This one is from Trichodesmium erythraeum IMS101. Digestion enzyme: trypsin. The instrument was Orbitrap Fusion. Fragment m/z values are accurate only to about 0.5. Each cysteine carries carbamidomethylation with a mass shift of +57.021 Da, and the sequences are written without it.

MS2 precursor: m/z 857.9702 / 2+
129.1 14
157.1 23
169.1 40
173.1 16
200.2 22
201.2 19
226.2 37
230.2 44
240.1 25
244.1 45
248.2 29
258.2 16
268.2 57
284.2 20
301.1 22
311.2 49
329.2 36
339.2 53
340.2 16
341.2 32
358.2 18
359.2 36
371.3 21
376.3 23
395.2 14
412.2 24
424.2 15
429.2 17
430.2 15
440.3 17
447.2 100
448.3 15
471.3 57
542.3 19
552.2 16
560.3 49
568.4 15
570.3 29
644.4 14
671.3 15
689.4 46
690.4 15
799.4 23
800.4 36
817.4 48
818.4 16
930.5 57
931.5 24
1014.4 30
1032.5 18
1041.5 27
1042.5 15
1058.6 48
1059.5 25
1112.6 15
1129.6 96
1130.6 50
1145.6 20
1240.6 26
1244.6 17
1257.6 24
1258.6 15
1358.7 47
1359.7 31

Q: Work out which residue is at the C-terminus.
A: K, lysine.

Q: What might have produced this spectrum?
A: VGSITQAQLQEIAQTK
Probability: 0.99
Also possible: none close

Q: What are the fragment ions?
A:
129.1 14 a2+ or y1-H2O+
157.1 23 b2+
169.1 40 none
173.1 16 none
200.2 22 none
201.2 19 none
226.2 37 b3-H2O+
230.2 44 none
240.1 25 none
244.1 45 b3+
248.2 29 y2+
258.2 16 none
268.2 57 none
284.2 20 none
301.1 22 none
311.2 49 none
329.2 36 a4+
339.2 53 b4-H2O+
340.2 16 none
341.2 32 none
358.2 18 y3-H2O+
359.2 36 y3-NH3+
371.3 21 none
376.3 23 y3+
395.2 14 none
412.2 24 none
424.2 15 none
429.2 17 y4-H2O+
430.2 15 none
440.3 17 b5-H2O+
447.2 100 y4+
448.3 15 y4+ M+1
471.3 57 none
542.3 19 y5-H2O+
552.2 16 none
560.3 49 y5+
568.4 15 b6-H2O+
570.3 29 none
644.4 14 none
671.3 15 y6-H2O+
689.4 46 y6+
690.4 15 y6+ M+1
799.4 23 y7-H2O+ or y15-H2O++
800.4 36 y7-NH3+
817.4 48 y7+
818.4 16 y7+ M+1
930.5 57 y8+
931.5 24 y8+ M+1
1014.4 30 none
1032.5 18 none
1041.5 27 none
1042.5 15 none
1058.6 48 y9+
1059.5 25 y9+ M+1
1112.6 15 y10-NH3+
1129.6 96 y10+
1130.6 50 y10+ M+1
1145.6 20 none
1240.6 26 y11-NH3+
1244.6 17 none
1257.6 24 y11+
1258.6 15 y11+ M+1
1358.7 47 y12+
1359.7 31 y12+ M+1

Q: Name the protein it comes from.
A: Large ribosomal subunit protein uL11 (rplK, Q119S6), residues 97 to 112.

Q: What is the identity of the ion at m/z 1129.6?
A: The annotation at m/z 1129.6 is y10+, which stands for the last 10 residues (AQLQEIAQTK), charge 1+.

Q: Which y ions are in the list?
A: y2, y3, y4, y5, y6, y7, y8, y9, y10, y11 and y12.